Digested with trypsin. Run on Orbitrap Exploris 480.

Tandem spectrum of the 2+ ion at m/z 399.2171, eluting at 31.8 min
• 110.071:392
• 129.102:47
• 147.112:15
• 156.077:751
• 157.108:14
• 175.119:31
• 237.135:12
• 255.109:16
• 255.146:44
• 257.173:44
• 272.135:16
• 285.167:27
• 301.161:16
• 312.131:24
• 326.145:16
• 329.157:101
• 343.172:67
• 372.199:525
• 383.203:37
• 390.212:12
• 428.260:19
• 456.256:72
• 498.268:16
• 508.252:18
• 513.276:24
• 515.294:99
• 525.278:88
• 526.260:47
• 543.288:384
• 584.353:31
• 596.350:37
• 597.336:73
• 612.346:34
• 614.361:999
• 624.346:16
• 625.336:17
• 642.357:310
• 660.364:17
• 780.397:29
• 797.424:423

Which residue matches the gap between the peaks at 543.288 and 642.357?
Peak-to-peak difference 99.069; matches valine (V), residue mass 99.068.

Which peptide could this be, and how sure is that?
RGEISVH (95%)

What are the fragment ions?
614.361 (a6); 156.077 (y1); 797.424 (precursor); 110.071 (imm H); 543.288 (b5); 642.357 (b6); 515.294 (a5); 525.278 (b5-H2O); 456.256 (b4); 343.172 (b3); 526.260 (b5-NH3); 255.146 (y2); 428.260 (a4); 625.336 (b6-NH3); 624.346 (b6-H2O); 326.145 (b3-NH3); 390.212 (precursor-H2O++); 237.135 (y2-H2O)

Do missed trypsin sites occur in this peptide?
Uncut after R1; total 1.

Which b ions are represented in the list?
b3, b4, b5 and b6.

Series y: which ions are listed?
y1 and y2.

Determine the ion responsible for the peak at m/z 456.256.
m/z 456.256 = b4; the first 4 residues (RGEI), charge 1+.